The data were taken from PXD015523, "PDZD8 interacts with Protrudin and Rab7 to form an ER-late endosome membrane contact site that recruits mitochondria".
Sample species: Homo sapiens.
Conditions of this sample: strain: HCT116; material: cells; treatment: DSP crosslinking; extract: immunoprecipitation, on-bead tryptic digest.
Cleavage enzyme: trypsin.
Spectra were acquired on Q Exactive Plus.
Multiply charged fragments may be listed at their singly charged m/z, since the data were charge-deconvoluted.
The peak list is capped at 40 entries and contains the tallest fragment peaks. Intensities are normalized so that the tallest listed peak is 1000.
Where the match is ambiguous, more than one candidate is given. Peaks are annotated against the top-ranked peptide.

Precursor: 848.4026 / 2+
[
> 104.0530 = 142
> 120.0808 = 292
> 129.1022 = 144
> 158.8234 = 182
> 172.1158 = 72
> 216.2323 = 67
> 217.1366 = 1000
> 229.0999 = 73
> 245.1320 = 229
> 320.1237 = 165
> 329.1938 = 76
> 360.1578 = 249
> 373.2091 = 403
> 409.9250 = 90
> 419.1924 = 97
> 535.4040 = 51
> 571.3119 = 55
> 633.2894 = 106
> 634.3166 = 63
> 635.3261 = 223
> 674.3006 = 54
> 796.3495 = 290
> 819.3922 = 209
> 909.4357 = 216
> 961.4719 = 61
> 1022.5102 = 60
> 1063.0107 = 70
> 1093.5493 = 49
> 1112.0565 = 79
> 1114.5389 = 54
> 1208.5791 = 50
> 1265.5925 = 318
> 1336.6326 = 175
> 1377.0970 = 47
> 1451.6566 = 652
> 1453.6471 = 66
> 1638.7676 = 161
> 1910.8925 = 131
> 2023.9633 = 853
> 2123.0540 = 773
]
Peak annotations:
- 217.14: a2
- 1451.66: y13
- 373.21: y3
- 1265.59: y11
- 796.35: y6
- 360.16: b3
- 245.13: b2
- 909.44: y7
- 1336.63: y12
- 129.10: y1-18
- 104.05: M immonium
- 633.29: y5
- 1022.51: y8
- 1208.58: y10
- 1093.55: y9
First choice: MIDAGDALIYMEPEK 0.99
Mods: none | Chemical formula: C74H118N16O25S2 | Theoretical neutral mass: 1694.7895 Da | Precursor mass error: +0.6 ppm | Explained intensity: 50% | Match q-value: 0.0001 | Protein: Leucine--tRNA ligase, cytoplasmic (LARS1, Q9P2J5) | Location: 498-512 | Taxon: Homo sapiens